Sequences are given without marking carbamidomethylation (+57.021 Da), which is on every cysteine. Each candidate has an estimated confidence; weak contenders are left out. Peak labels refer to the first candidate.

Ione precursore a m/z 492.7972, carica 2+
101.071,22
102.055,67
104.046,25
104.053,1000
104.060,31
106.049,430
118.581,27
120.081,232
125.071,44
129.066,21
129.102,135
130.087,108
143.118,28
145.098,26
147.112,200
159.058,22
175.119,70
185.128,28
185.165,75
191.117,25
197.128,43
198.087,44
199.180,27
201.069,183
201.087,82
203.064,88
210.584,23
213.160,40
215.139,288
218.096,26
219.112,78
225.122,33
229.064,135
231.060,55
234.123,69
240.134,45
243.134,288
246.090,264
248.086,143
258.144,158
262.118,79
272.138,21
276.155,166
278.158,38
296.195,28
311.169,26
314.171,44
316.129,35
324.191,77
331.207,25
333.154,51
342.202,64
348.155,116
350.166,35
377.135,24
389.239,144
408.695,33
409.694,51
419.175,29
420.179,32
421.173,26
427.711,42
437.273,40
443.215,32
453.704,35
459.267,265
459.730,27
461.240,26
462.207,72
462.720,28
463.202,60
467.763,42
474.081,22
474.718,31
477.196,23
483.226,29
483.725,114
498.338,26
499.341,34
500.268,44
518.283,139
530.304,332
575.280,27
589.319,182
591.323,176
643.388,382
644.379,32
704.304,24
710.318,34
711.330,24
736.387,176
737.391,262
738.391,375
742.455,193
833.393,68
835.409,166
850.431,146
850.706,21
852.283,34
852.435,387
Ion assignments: 102.055 is a1 | 175.119 is y1 | 215.139 is a2 | 225.122 is b2-H2O | 243.134 is b2 | 324.191 is b3-H2O | 331.207 is y3 | 342.202 is b3 | 437.273 is b4-H2O | 459.267 is y5 | 530.304 is y6 | 643.388 is y7 | 742.455 is y8
Peptide call: ELVLAGAGVR 99%
Modified residues: none | Theoretical neutral mass: 983.5764 Da | Cleavages seen: 6 of 9 | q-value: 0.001 | Source protein: Chalcone-flavonone isomerase family protein (AXG93_815s1250, A0A176W1H7) | Position in protein: 116-125 | Measured neutral mass: 983.580 Da
Another precursor seems to contribute: MNFAEIEK, charge 2, m/z 491.24; its peaks: 147.112 is y1 | 246.090 is b2 | 276.155 is y2 | 389.239 is y3 | 518.283 is y4 | 589.319 is y5 | 736.387 is y6 | 850.431 is y7

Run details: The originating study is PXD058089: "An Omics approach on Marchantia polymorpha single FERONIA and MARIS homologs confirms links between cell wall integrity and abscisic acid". Sample species: Marchantia polymorpha. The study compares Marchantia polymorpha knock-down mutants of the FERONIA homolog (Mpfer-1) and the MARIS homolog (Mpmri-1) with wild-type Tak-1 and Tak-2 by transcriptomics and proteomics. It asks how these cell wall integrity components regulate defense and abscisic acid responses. Sample details: run type: fraction series; material: thallus with rhizoids; pooled conditions: Tak-1, Tak-2, Mpfer-1, Mpmri-1; extract: strong cation exchange fractionation; fraction: SCX fraction 7. Peptides were generated by digestion with trypsin. The mass spectrometer used was Q Exactive Plus, with HCD as the fragmentation method.